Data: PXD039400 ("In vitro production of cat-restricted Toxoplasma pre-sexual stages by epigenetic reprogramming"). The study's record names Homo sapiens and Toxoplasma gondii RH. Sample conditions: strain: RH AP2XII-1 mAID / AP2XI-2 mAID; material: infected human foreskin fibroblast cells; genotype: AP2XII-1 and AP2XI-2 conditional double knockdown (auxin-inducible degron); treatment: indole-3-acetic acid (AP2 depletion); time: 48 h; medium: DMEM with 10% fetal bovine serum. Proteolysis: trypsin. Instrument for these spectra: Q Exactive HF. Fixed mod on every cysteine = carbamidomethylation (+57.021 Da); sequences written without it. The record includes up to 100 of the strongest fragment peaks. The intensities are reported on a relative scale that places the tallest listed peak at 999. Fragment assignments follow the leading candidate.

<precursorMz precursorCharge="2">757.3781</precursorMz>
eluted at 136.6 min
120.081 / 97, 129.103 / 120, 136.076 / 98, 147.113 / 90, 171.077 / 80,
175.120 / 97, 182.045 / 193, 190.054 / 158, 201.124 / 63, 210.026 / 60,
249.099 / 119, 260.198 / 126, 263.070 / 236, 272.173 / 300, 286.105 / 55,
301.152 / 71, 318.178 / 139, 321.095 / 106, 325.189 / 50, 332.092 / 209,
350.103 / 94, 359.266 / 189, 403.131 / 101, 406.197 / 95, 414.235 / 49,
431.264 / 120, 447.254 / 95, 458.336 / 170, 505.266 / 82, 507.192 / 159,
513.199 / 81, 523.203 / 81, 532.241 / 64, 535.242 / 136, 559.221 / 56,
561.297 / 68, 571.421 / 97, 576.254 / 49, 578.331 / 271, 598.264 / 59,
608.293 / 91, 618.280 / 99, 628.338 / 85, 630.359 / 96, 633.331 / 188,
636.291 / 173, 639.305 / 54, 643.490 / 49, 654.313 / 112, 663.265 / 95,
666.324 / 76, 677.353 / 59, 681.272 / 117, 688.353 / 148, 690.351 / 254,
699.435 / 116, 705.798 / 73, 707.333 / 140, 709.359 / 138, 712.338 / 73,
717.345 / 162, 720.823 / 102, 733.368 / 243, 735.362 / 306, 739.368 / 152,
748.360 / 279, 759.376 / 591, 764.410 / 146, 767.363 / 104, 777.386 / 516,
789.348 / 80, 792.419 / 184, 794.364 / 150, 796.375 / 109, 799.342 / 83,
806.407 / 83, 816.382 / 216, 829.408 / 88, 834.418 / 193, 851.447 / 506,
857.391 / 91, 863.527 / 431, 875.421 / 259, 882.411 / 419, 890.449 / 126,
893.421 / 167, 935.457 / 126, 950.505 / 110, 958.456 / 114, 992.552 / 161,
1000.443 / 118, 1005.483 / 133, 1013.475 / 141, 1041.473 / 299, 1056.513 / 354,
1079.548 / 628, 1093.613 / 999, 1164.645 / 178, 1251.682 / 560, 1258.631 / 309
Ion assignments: y1+ +K at 147.113, y2+ +L at 260.198, y3+ +V at 359.266, y4+ +V at 458.336, y5+ +L at 571.421, y7+ +YE at 863.527, y9+ +TE at 1093.613, y10+ +A at 1164.645, y11+ +S at 1251.682, b2+ +DM[+15.9949] at 263.070, b3+ +S at 350.103, y1-H2O+ at 129.103, b3-CH4SO+ at 286.105, b3-H2O+ at 332.092, b4-H2O+ at 403.131, int(YEL) at 406.197, int(YELV) at 505.266, int(TEYE) at 523.203, int(EYEL) at 535.242, imm(Y) at 136.076
Best match: DM[+15.9949]SATEYELVVLK
Confidence: secure
Mods: oxidation on M2 | Error: +2.3 ppm | Backbone bonds with an ion: 9 of 12 | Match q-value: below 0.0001 | Source protein: Nuclear factor NF7 (BN1205_002980, B9QD54) | Protein positions: 450-462 | Observed mass: 1512.742 Da